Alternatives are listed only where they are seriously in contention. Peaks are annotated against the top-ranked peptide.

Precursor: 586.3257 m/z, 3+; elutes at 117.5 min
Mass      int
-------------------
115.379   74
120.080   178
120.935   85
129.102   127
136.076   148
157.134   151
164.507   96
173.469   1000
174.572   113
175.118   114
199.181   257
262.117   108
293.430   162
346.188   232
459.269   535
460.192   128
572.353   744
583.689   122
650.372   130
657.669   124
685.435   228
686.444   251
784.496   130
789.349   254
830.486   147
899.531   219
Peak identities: 157.13 [a2]; 175.12 [y1]; 346.19 [y3]; 459.27 [y4]; 572.35 [y5]; 685.44 [y6]; 784.50 [y7]; 899.53 [y8]
Matches:
  ALPGM[Oxidation]GTTIDVILINGR (prob. 90%)
Mods: oxidation on M5
Formula: C76H133N21O24S
Monoisotopic mass: 1755.9553 Da
Error: -0.0 ppm
From protein: Eukaryotic translation initiation factor 5B (EIF5B, O60841)
Protein's organism: Homo sapiens
Observed mass: 1755.955 Da

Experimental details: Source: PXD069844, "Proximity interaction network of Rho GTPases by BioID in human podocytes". Sample species: Homo sapiens. Sample conditions: material: immortalized podocytes, streptavidin pulldown. Cleaved with trypsin. Data were collected on Orbitrap Fusion.